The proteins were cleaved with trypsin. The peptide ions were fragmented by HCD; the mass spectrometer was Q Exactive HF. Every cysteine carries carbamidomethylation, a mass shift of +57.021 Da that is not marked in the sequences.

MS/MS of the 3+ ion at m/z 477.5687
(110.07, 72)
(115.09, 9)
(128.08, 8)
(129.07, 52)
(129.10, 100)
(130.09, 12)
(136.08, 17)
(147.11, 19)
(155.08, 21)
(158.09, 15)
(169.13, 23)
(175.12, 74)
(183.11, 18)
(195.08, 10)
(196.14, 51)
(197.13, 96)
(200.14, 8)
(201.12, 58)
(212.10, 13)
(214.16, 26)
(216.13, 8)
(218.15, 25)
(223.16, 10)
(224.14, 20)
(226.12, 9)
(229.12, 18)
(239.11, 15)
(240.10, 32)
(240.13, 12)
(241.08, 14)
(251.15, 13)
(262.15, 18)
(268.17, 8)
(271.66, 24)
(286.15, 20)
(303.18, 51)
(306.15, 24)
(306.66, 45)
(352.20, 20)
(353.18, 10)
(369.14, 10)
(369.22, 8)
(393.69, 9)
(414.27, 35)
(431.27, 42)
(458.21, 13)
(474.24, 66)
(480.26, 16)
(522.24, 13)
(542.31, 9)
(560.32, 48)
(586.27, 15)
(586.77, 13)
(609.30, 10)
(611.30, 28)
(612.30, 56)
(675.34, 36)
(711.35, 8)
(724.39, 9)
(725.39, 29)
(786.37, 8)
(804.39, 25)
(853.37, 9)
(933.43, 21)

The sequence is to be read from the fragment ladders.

The precursor ion (m/z 477.5687, charge 3+) has a neutral mass of 1429.684 Da.

y series, C-terminal end first, starting from the mass of water plus a proton (19.018):
y1 175.12: +156.10 = R
y2 303.18: +128.06 = Q
y3 431.27: +128.09 = K
y4 560.32: +129.05 = E
y5 675.34: +115.02 = D
y6 804.39: +129.05 = E
y7 933.43: +129.04 = E
Difference between MH+ and the last y ion: 497.26 = an unresolved gap

Sequence with mass gaps: <gap 497.26>EEDEKQR.

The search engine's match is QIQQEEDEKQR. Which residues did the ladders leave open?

Gap 497.26 -> QIQQ (497.260)
The whole peptide comes to 1429.680 Da, against 1429.684 measured.

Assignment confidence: 0.99
Fragment assignments: 175.12 -> y1 | 303.18 -> y2 | 431.27 -> y3 | 560.32 -> y4 | 675.34 -> y5 | 804.39 -> y6 | 933.43 -> y7 | 158.09 -> y1-NH3 | 286.15 -> y2-NH3 | 542.31 -> y4-H2O | 271.66 -> y4-H2O++ | 786.37 -> y6-H2O | 393.69 -> y6-H2O++ | 458.21 -> y7-H2O++ | 522.24 -> y8-H2O++ | 586.27 -> y9-H2O++ | 586.77 -> y9-NH3++ | 224.14 -> b2-H2O | 352.20 -> b3-H2O | 353.18 -> b3-NH3 | 480.26 -> b4-H2O | 609.30 -> b5-H2O | 853.37 -> b7-H2O | 214.16 -> a2